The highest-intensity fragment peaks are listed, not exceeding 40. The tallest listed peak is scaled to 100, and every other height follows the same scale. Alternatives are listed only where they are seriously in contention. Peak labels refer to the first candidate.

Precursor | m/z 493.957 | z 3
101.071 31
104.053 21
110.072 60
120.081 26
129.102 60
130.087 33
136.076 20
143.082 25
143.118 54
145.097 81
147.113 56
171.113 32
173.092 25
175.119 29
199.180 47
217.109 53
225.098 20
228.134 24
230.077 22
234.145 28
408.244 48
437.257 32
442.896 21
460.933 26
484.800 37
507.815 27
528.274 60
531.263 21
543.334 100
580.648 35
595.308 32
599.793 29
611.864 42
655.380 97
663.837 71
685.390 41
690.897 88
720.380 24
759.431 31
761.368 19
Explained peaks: 175.119 is y1 +R, 507.815 is y8(2+), 543.334 is y9(2+) +A, 611.864 is y10(2+) +H, 408.244 is y10(3+), 655.380 is y11(2+) +S, 437.257 is y11(3+), 690.897 is y12(2+) +A, 460.933 is y12(3+), 171.113 is b2 +VA, 143.118 is a2, 101.071 is immonium Q, 110.072 is immonium H, 120.081 is immonium F
Matches:
- VASHAVRQPVFLR (0.99)
Theoretical neutral mass: 1478.8470 Da
Explained intensity: 43%
Observed mass: 1478.849 Da
Order not shown by the fragments: V6-L12

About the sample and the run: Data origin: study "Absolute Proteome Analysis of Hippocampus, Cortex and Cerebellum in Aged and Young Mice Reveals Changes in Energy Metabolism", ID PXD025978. This one is from Mus musculus. Experimental condition: strain: C57BL/10J; extract: SDS lysate, MED FASP LysC and trypsin digest. The peptides result from digestion with trypsin. Fragmentation: HCD; instrument: Q Exactive HF.